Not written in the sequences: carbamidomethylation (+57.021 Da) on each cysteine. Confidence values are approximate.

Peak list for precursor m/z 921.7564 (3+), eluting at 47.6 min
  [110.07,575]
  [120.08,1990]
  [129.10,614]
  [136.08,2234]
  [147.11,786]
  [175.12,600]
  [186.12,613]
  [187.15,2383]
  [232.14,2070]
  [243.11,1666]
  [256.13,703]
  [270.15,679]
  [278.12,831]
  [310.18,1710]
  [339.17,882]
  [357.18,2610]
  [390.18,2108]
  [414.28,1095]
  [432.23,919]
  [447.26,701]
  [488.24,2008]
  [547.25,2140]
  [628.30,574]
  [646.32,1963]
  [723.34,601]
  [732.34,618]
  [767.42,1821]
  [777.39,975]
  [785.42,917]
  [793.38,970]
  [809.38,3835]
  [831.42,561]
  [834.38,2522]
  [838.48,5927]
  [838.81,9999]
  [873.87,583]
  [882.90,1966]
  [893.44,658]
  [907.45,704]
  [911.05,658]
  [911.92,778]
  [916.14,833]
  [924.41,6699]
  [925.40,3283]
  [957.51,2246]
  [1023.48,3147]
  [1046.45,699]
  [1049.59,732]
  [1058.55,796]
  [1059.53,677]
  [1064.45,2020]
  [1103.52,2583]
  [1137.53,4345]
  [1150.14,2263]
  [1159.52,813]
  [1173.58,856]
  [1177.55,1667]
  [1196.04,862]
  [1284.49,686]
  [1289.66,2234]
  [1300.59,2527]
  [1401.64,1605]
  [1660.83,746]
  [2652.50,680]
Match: SPATPSDSSSFLGQTYNVDYVDAEGR, almost certain
Molecular formula: C118H175N31O46 | Calculated monoisotopic mass: 2762.2307 Da | Explained intensity: 42% | Backbone bonds with an ion: 15 of 25 | Protein's organism: Homo sapiens | Order taken from the database: S1-A3, P5-F11, G13-Q14, A23-E24
Assignments: 924.41 y8 | 1137.53 y10 | 809.38 y7 | 1023.48 y9 | 357.18 b4 | 1300.59 y11 | 136.08 immonium Y | 547.25 y5 | 232.14 y2 | 1064.45 b11 | 120.08 immonium F | 646.32 y6 | 1177.55 b12 | 1401.64 y12 | 432.23 y4 | 339.17 b4-H2O | 278.12 YN internal | 1159.52 b12-H2O | 256.13 b3 | 1046.45 b11-H2O | 270.15 PAT internal | 175.12 y1 | 628.30 y6-H2O

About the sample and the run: Sample origin: Homo sapiens. The digest was prepared with trypsin. The spectra were recorded with HCD fragmentation.